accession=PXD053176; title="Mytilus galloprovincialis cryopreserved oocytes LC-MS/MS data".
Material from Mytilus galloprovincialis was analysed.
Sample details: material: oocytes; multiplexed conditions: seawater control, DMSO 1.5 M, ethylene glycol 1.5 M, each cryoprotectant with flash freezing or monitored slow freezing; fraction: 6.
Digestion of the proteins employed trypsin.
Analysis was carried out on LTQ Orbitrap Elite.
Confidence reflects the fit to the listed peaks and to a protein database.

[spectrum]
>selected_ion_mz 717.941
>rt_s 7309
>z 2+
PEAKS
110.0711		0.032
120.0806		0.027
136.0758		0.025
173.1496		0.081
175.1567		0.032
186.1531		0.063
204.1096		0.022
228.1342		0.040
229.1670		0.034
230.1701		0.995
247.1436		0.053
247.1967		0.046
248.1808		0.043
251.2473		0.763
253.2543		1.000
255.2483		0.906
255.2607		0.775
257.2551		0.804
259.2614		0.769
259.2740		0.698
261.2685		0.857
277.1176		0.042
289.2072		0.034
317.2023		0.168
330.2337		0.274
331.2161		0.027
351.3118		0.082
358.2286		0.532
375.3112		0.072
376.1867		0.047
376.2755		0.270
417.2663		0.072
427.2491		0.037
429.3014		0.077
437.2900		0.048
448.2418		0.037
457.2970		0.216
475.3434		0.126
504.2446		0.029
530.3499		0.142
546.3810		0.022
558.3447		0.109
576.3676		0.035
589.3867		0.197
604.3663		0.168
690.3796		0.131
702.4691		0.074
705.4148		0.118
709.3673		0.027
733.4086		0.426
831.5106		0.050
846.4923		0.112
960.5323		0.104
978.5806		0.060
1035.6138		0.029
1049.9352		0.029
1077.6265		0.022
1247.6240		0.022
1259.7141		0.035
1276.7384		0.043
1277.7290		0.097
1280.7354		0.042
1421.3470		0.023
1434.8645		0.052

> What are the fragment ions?
376.2755: y(1) +K[TMT6plex], 475.3434: y(2) +V, 589.3867: y(3) +N, 702.4691: y(4) +I, 831.5106: y(5) +E, 978.5806: y(6) +F, 358.2286: b(1) +[TMT6plex]-Q, 457.2970: b(2) +V, 604.3663: b(3) +F, 733.4086: b(4) +E, 846.4923: b(5) +I, 960.5323: b(6) +N, 330.2337: a(1), 429.3014: a(2), 576.3676: a(3), 705.4148: a(4), 1434.8645: prec, 376.1867: int VFE, 504.2446: int FEIN, 120.0806: immonium F, 230.1701: cleaved tag

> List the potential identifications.
[TMT6plex]-QVFEINVK[TMT6plex] - near certain